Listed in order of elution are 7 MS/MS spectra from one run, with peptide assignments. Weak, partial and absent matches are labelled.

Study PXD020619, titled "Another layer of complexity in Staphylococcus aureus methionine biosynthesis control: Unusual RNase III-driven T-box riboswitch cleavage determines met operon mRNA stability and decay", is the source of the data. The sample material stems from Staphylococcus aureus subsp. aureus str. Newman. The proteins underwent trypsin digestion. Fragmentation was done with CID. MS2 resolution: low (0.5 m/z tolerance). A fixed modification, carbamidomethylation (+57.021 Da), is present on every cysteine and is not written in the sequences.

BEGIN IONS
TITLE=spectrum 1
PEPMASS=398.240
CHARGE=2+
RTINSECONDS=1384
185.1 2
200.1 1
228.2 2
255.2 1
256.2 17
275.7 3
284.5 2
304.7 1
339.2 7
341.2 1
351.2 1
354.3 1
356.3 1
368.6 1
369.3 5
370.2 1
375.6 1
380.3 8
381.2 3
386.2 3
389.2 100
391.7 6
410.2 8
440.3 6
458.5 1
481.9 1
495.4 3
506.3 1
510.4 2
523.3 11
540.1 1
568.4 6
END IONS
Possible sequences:
  QVQAIAR[+10.0083] | 99%
Assignments: precursor-H2O++ at 389.2 | y2 at 256.2 | b5-NH3 at 523.3 | b4-NH3 at 410.2 | b3-NH3 at 339.2 | y5 at 568.4 | y4 at 440.3 | y3 at 369.3 | y3 13C at 370.2

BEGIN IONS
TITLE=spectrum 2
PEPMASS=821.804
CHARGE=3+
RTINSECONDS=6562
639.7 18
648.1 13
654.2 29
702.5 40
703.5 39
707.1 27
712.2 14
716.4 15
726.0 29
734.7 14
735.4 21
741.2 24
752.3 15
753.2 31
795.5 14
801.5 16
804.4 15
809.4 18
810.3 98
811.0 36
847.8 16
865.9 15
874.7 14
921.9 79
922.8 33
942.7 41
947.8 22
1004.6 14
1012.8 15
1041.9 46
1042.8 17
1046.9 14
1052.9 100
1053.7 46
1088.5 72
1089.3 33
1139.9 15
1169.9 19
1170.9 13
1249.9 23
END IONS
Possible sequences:
  QDQNK[+8.0142]PLPVEHQVLIIYALTK[+8.0142] | 70%
  none of these | 30%
Assignments: y16++ at 921.9 | y9 at 1041.9 | y8 at 942.7 | y11++ at 654.2 | y19+++ at 741.2 | y10 at 1169.9 | y9 13C at 1042.8 | y6 at 716.4 | b17++ at 1012.8 | b12++ at 712.2 | b15++ at 874.7 | y18++ at 1046.9 | b11++ at 648.1 | y10 13C at 1170.9

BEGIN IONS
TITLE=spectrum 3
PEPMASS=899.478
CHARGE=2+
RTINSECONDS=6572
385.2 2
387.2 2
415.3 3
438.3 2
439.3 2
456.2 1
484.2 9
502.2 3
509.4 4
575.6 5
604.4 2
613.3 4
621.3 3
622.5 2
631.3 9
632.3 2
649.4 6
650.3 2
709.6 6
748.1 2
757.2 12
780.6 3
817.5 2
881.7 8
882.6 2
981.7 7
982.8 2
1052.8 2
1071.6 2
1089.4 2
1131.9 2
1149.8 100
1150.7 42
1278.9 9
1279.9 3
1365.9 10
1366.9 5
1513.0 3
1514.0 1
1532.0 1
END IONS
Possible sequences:
  EGVFSEPASNASIAGLIK[+8.0142] | 99%
Assignments: y12 at 1149.8 | y12 13C at 1150.7 | y15++ at 757.2 | y14 at 1365.9 | b6-H2O at 631.3 | y13 at 1278.9 | y10 at 981.7 | b6 at 649.4 | y7 at 709.6 | y12++ at 575.6 | y14 13C at 1366.9 | y5 at 509.4 | y13 13C at 1279.9 | y8 at 780.6 | b5-H2O at 502.2 | a6 at 621.3 | b4-H2O at 415.3 | y11 at 1052.8 | b6 13C at 650.3 | b6-H2O 13C at 632.3 | b11-H2O at 1071.6 | y10 13C at 982.8 | b8 at 817.5

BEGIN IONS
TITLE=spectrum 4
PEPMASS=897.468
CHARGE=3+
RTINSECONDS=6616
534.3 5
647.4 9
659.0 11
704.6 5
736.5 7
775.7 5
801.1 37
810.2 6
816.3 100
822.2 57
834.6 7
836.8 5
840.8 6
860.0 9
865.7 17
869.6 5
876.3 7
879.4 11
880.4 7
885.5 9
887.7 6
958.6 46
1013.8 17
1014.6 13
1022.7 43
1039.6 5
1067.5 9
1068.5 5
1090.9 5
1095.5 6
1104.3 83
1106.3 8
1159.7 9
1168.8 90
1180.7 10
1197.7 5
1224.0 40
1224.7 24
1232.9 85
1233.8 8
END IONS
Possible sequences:
  IIQEYQDAEGNLK[+8.0142]IDQDIINDVK[+8.0142] | 99%
Assignments: y20++ at 1168.8 | y21++ at 1232.9 | y19++ at 1104.3 | y21+++ at 822.2 | y17++ at 958.6 | y18++ at 1022.7 | y14++ at 801.1 | y15++ at 865.7 | y18-H2O++ at 1013.8 | y11++ at 659.0 | y10 at 1180.7 | y20-H2O++ at 1159.7 | y9 at 1067.5 | b5 at 647.4 | y22+++ at 860.0 | y9 13C at 1068.5

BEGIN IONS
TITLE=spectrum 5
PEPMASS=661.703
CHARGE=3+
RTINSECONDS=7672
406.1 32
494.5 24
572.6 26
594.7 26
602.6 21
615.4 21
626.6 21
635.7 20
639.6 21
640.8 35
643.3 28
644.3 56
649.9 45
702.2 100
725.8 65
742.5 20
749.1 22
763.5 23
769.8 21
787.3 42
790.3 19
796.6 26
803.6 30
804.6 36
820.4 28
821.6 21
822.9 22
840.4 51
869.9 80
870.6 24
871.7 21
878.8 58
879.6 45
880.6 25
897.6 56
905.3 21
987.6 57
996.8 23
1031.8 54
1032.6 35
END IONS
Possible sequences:
  VQLVGDDLFVTNTEILAK[+8.0142] | 90%
Assignments: b13++ at 702.2 | y16++ at 878.8 | b9 at 987.6 | y8 at 897.6 | b8 at 840.4 | y7 at 796.6 | y10++ at 572.6 | b11++ at 594.7 | b9++ at 494.5 | y9 at 996.8 | y14-H2O++ at 763.5 | b15++ at 822.9

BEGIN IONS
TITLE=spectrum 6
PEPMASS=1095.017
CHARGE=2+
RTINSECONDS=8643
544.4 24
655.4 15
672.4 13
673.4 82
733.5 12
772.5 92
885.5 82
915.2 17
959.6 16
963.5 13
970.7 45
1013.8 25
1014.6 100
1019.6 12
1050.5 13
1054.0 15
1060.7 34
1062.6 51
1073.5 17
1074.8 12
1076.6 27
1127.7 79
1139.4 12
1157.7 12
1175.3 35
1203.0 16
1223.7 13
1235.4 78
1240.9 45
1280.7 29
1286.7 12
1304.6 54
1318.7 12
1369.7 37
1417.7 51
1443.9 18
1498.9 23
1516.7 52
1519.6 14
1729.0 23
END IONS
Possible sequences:
  VDM[+15.9949]VDDEELLELVEMEVR[+10.0083] | 99%
Assignments: y8 at 1014.6 | y6 at 772.5 | y5 at 673.4 | y7 at 885.5 | y9 at 1127.7 | b11 at 1304.6 | b13 at 1516.7 | b9 at 1062.6 | b12 at 1417.7 | y10 at 1240.9 | y11 at 1369.7 | y4 at 544.4 | y12 at 1498.9 | y14 at 1729.0 | y5-H2O at 655.4 | y10-NH3 at 1223.7 | b11-H2O at 1286.7 | b10-H2O at 1157.7

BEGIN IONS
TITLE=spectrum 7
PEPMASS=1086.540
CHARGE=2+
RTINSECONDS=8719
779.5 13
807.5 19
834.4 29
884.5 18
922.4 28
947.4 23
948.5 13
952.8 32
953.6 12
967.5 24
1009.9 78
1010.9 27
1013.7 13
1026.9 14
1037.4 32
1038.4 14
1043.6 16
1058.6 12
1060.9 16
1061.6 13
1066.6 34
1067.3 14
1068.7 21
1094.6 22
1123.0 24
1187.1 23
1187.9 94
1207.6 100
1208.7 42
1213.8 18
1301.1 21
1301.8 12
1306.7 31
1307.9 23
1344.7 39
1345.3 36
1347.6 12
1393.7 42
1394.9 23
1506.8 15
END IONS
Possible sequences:
  NYIFGALSVLGDDYTNMLR[+10.0083] | 90%
Assignments: y10 at 1207.6 | y10 13C at 1208.7 | y12 at 1393.7 | y8 at 1037.4 | y11 at 1306.7 | y7 at 922.4 | y11 13C at 1307.9 | y12 13C at 1394.9 | y9 at 1094.6 | y6 at 807.5 | y13 at 1506.8 | y8 13C at 1038.4 | b7 at 779.5 | b13-H2O at 1347.6